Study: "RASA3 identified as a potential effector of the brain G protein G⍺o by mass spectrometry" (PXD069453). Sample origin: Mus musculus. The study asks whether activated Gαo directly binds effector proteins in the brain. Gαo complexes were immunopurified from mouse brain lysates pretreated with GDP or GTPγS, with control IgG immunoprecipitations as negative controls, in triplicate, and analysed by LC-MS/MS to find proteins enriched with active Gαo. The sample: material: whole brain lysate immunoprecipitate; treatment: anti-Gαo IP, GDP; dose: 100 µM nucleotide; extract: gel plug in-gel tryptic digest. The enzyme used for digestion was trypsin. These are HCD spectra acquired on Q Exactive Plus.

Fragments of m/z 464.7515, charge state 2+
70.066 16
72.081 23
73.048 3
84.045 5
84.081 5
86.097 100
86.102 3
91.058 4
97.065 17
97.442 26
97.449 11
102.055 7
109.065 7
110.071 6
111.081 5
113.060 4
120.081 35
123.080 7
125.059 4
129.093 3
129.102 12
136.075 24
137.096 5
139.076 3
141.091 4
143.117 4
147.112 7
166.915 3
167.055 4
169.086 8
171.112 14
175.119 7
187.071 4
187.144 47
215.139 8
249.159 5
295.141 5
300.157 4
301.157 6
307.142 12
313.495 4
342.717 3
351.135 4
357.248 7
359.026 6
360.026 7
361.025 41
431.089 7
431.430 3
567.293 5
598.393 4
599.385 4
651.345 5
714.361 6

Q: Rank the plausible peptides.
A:
- TLFFLC(+57.02)K | 0.95

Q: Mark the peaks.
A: 84.08 = K-NH3 immonium; 86.10 = L/I immonium; 120.08 = F immonium; 129.10 = y1-H2O; 147.11 = y1; 187.14 = a2; 215.14 = b2; 307.14 = y2; 567.29 = y4; 714.36 = y5

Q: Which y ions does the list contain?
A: y1, y2, y4 and y5.

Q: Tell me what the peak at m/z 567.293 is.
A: For m/z 567.293, the assignment is y4: the last 4 residues (FLCK), charge 1+.

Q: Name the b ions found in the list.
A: b2.

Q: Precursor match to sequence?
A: m/z (calc) = 464.7517; error = -0.4 ppm.